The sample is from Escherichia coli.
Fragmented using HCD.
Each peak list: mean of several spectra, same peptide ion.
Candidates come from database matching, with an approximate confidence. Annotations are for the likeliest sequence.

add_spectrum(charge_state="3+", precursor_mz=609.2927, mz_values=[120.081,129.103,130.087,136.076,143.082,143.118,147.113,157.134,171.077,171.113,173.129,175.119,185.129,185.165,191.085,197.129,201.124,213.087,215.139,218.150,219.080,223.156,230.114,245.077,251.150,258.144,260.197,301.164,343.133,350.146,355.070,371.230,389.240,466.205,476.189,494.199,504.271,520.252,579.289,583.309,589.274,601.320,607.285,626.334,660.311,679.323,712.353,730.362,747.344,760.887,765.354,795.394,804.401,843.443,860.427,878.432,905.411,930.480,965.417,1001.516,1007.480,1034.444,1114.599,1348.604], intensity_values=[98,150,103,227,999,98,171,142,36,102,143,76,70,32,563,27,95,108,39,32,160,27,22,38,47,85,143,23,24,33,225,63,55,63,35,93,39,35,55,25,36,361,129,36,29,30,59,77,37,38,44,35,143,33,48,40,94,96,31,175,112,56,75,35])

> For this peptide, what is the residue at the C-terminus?
The residue is lysine (K).

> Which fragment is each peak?
147.113 = y1 +K, 260.197 = y2 +L, 389.240 = y3 +E, 504.271 = y4 +D, 601.320 = y5 +P, 301.164 = y5++, 730.362 = y6 +E, 843.443 = y7 +I, 930.480 = y8 +S, 1001.516 = y9 +A, 1114.599 = y10 +L, 626.334 = y11++ +H, 760.887 = y14++ +GPD, 804.401 = y15++ +S, 219.080 = b2 +SM, 129.103 = y1-H2O, 130.087 = y1-NH3, 371.230 = y3-H2O, 583.309 = y5-H2O, 712.353 = y6-H2O, 795.394 = y15-H2O++, 965.417 = b10-H2O, 191.085 = a2, 350.146 = internal-PDH

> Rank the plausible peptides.
  SMSGPDHLASIEPDELK (0.99)

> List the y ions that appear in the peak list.
y1, y2, y3, y4, y5, y6, y7, y8, y9, y10, y11, y14 and y15.